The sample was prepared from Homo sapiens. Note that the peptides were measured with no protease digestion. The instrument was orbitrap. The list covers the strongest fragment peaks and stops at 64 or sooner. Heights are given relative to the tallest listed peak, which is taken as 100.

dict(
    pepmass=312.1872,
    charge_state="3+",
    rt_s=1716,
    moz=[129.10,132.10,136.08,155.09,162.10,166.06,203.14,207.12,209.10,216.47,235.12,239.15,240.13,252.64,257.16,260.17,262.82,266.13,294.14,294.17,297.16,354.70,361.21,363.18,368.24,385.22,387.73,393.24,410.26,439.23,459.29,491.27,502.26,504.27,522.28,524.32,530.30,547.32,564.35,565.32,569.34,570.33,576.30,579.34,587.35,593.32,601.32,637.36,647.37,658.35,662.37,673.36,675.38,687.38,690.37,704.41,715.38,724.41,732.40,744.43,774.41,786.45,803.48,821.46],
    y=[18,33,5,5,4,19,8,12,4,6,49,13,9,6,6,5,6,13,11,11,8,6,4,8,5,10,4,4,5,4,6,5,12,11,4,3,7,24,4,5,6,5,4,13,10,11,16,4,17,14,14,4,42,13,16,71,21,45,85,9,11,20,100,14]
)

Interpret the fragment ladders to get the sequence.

Precursor m/z 312.1872, charge 3+, neutral mass 933.540 Da.

The y-ion series, read from the C-terminus, with a start of 19.018 (water plus a proton):
y1 132.10: +113.08 = L/I
y2 203.14: +71.04 = A
y4 459.29: +256.15 = a gap that could be K + Q
y5 587.35: +128.06 = Q
y6 724.41: +137.06 = H
y7 821.46: +97.05 = P
Mass difference, last y ion to MH+: 113.09 = L/I

Combined: LPHQ{256.15}AL. These steps give only the mass of each gap. Each L may be isoleucine.

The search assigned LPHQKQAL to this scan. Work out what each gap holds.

256.15: KQ, 256.154 by calculation
Whole peptide: calculated 933.540 Da, measured 933.540.

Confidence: confident
Peak labels: y1 at 132.10, y2 at 203.14, y4 at 459.29, y5 at 587.35, y6 at 724.41, y7 at 821.46, y5-17 at 570.33, b5-17(2+) at 294.17, internal-PHQ at 363.18, internal-QKQ at 385.22, internal-PHQK at 491.27, internal-HQKQ at 522.28, internal-PHQKQA at 690.37